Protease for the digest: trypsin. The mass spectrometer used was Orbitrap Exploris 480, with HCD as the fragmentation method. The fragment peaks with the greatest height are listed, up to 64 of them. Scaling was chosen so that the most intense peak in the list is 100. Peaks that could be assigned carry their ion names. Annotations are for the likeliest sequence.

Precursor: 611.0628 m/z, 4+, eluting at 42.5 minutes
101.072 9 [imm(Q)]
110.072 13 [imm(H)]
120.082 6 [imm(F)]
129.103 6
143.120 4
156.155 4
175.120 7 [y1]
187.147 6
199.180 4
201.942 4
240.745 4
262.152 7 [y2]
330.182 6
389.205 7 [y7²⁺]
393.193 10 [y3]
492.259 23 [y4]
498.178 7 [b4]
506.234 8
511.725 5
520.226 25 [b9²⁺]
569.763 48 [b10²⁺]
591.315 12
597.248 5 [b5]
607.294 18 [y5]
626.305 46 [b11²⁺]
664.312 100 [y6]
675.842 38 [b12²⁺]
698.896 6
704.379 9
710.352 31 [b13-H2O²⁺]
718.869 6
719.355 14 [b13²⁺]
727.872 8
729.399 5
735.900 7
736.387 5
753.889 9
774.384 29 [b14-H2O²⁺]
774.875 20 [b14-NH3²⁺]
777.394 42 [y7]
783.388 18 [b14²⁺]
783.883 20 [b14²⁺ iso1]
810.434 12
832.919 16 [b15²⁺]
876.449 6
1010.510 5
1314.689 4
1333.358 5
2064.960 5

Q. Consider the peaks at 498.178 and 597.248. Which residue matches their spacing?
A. Measured gap 99.070 versus residue mass 99.068: a match to valine (V).

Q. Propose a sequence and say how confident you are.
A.
1) HMNDVFASHVIVSQVLGDVMSR (prob. 99%)

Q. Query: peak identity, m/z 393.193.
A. Peak m/z 393.193 -> y3: the last 3 residues (MSR), charge 1+.

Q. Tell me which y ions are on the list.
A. y1, y2, y3, y4, y5, y6 and y7.